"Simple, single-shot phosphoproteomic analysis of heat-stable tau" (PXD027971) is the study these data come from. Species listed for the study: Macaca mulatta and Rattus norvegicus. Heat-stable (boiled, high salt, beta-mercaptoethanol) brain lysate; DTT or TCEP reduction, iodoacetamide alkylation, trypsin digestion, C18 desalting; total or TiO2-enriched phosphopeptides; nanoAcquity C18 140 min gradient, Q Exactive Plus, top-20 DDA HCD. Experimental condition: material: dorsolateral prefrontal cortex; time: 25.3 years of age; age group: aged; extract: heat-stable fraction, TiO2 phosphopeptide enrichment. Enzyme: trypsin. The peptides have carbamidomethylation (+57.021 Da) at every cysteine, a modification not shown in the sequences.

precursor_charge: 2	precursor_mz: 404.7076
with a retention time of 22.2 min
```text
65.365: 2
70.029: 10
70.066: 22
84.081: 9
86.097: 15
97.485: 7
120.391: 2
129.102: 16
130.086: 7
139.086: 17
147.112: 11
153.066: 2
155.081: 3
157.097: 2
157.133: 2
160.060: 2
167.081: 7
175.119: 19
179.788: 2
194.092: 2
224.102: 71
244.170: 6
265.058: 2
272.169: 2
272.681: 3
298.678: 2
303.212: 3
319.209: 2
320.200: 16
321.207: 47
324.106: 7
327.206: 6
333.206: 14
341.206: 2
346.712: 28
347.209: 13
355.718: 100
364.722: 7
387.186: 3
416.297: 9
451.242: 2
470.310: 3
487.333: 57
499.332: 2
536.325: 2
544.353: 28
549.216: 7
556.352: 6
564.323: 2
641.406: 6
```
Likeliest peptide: S(ph)PGAIKR (confidence 99%)
Modified residues: phosphorylation on S1 | Calculated monoisotopic mass: 807.4004 Da | Precursor error: +0.3 ppm | Share of listed intensity explained: 67% | Bonds covered: 6 of 6 | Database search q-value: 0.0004
Labelled peaks: 175.12 [y1], 303.21 [y2], 416.30 [y3], 487.33 [y4], 244.17 [y4(2+)], 544.35 [y5], 272.68 [y5(2+)], 641.41 [y6], 321.21 [y6(2+)], 265.06 [b2], 470.31 [y4-NH3], 167.08 [b2-H3PO4], 224.10 [b3-H3PO4], 536.33 [b6-H3PO4], 355.72 [parent-H3PO4(2+)], 155.08 [int PG], 70.07 [imm. P], 84.08 [imm. K-NH3], 86.10 [imm. L/I]